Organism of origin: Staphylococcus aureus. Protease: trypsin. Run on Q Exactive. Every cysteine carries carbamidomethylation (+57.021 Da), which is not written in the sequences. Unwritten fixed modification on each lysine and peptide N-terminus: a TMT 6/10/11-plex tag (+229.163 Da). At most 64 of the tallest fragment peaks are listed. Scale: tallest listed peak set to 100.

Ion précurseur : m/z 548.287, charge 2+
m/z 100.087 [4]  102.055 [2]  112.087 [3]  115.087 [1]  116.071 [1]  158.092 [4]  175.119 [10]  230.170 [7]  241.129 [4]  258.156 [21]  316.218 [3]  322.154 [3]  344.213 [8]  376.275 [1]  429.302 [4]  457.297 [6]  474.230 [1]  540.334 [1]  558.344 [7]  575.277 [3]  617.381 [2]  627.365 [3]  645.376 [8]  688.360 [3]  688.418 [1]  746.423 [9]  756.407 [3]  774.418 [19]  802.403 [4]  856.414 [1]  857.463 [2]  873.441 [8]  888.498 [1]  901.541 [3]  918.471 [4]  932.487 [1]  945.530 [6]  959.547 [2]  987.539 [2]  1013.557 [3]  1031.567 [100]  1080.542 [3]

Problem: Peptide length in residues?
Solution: Residues: 7.

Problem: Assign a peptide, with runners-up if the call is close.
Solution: NITSEM[Oxidation]R (0.99)

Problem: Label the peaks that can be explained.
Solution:
imm. E: 102.055
imm. R-NH3: 112.087
y1-NH3: 158.092
y1: 175.119
cleaved tag: 230.170
y2-CH4SO: 258.156
a1: 316.218
y2: 322.154
b1: 344.213
a2: 429.302
b2: 457.297
y4-CH4SO: 474.230
b3-H2O: 540.334
b3: 558.344
y5-CH4SO: 575.277
a4: 617.381
b4-H2O: 627.365
b4: 645.376
y6-CH4SO: 688.360
a5: 746.423
b5-H2O: 756.407
b5: 774.418

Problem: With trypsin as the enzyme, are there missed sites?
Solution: Zero.

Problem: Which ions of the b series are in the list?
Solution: b1, b2, b3, b4 and b5.

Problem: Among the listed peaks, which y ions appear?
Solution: y1 and y2.

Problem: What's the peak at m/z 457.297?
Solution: m/z 457.297 is b2: the first 2 residues (NI), charge 1+.